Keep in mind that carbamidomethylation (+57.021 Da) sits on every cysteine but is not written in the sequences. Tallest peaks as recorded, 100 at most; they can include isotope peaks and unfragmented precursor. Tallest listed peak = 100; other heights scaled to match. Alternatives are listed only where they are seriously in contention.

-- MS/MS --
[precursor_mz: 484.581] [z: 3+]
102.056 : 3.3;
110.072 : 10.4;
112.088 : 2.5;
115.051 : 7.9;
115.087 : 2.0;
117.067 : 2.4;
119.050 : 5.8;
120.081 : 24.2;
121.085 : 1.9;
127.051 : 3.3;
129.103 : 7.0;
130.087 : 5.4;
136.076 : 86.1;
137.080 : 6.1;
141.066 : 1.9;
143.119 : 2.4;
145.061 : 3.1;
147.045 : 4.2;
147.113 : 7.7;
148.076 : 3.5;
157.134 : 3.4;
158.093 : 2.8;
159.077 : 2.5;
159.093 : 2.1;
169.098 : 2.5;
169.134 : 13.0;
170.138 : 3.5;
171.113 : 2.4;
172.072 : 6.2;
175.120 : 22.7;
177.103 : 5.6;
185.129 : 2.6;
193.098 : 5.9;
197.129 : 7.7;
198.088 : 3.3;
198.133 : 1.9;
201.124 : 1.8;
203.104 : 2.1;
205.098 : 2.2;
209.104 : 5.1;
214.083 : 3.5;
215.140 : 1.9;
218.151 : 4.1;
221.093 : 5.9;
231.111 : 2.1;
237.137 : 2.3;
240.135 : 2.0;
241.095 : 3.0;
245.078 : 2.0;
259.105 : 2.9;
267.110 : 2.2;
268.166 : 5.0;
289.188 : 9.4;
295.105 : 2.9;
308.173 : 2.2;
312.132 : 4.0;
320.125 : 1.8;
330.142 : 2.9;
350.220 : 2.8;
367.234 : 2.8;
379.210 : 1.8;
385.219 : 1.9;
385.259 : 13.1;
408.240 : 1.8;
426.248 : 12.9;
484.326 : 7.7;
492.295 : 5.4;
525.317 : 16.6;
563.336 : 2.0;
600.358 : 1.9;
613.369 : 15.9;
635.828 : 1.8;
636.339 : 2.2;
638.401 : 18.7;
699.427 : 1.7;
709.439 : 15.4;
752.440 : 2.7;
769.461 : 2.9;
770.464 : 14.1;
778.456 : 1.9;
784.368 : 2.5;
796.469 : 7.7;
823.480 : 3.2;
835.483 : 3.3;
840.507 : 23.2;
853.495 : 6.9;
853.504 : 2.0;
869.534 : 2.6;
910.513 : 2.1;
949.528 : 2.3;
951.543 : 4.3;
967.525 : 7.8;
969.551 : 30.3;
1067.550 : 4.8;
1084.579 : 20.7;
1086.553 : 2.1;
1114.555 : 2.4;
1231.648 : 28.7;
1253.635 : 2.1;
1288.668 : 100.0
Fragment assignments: 175.120 = y1 | 613.369 = y5 | 840.507 = y7 | 969.551 = y8 | 1084.579 = y9 | 1231.648 = y10 | 1288.668 = y11 | 221.093 = b2 | 158.093 = y1-NH3 | 752.440 = y6-NH3 | 823.480 = y7-NH3 | 951.543 = y8-H2O | 1067.550 = y9-NH3 | 635.828 = y11-H2O²⁺ | 193.098 = a2 | 169.134 = internal-PV-CO | 177.103 = internal-GF-CO | 197.129 = internal-PV | 205.098 = internal-GF | 245.078 = internal-DE | 320.125 = internal-GFD | 102.056 = Imm-E | 112.088 = Imm-R-NH3 | 120.081 = Imm-F | 136.076 = Imm-Y | 121.085 = Imm-F iso1 | 137.080 = Imm-Y iso1 | 170.138 = internal-PV-CO iso1 | 198.133 = internal-PV iso1
Shortlist:
* YGFDEARPVLER: firm
Mods: none
Calculated monoisotopic mass: 1450.7205 Da
Explained intensity: 57%
Bond coverage: 7 of 11
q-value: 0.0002
Residues whose order the peaks leave open: A6-R7, P8-E11

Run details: Organism: Streptomyces rimosus subsp. rimosus. The proteins underwent trypsin digestion. MS instrument: Q Exactive HF. The peak lists were processed by MaxQuant, which moves fragments of known charge to their 1+ m/z.